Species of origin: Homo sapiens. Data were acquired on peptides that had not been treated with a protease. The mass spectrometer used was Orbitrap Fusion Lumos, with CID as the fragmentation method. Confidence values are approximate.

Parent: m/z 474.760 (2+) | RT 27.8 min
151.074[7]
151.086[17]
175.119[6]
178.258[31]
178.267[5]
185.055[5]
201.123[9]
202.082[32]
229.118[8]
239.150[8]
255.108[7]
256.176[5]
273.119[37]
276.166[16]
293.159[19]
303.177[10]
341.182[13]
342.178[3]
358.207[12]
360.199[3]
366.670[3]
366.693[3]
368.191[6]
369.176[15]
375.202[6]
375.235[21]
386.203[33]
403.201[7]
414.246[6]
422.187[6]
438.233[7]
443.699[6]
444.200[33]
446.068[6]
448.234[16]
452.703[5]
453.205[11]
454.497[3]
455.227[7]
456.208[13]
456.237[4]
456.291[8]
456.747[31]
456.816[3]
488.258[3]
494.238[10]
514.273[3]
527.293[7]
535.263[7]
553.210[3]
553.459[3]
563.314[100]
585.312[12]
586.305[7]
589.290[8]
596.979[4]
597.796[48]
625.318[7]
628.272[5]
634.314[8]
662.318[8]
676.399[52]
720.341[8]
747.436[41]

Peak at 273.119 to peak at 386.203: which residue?
Between the peaks lies a gap of 113.084, matching leucine or isoleucine (L/I), for which the residue mass is 113.084.

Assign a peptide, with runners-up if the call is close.
SNALSTVTR
Probability: 0.99
Other contenders: none found

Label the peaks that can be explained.
175.119  y1+
185.055  b2-NH3+
201.123  internal-LS
202.082  b2+
255.108  b3-H2O+
273.119  b3+
276.166  y2+
358.207  y3-NH3+
368.191  b4-H2O+
369.176  b4-NH3+
375.235  y3+
386.203  b4+
455.227  b5-H2O+
456.208  b5-NH3+
563.314  y5+
676.399  y6+
747.436  y7+

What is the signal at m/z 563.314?
For m/z 563.314, the assignment is y5+: the last 5 residues (STVTR), charge 1+.